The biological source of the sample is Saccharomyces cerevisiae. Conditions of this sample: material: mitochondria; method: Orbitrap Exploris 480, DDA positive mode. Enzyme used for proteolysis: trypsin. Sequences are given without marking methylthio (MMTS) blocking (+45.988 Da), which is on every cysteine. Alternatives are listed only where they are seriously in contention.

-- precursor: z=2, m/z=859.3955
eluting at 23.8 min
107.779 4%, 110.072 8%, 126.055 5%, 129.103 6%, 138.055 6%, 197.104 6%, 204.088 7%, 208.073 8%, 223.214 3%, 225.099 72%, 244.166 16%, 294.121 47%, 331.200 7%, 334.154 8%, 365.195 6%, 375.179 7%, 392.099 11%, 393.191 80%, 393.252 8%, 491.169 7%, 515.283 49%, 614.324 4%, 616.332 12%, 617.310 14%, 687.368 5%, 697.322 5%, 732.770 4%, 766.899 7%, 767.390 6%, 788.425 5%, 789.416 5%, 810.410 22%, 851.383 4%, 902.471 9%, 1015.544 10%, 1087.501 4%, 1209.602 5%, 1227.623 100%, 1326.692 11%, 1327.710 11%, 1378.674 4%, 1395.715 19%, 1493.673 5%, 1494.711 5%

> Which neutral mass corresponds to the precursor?
Take the m/z, subtract 1.00728, multiply what remains by 2, and you get 1716.776 Da.

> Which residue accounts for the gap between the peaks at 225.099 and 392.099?
The observed gap, 167.000, agrees with the residue mass of serine (S) with phosphorylation, 166.998.

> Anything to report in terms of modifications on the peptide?
Yes, namely phosphorylation on S3.

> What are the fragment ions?
244.166 [y2 +PK]; 331.200 [y3 +S]; 515.283 [y5 +PS]; 616.332 [y6 +T]; 687.368 [y7 +A]; 788.425 [y8 +T]; 902.471 [y9 +N]; 1015.544 [y10 +L]; 1227.623 [y12 +PD]; 1326.692 [y13 +V]; 225.099 [b2 +SH]; 392.099 [b3 +S[Phospho]]; 491.169 [b4 +V]; 129.103 [y1-H2O]; 1209.602 [y12-H2O]; 1395.715 [y14-H3PO4]; 766.899 [y15-H3PO4 2+]; 294.121 [b3-H3PO4]; 393.191 [b4-H3PO4]; 197.104 [a2]; 810.410 [parent-H3PO4 2+]; 110.072 [immonium H]

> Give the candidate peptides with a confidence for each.
SHS[Phospho]VPDLNTATPSSPK - 0.99

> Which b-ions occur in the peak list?
b2, b3 and b4.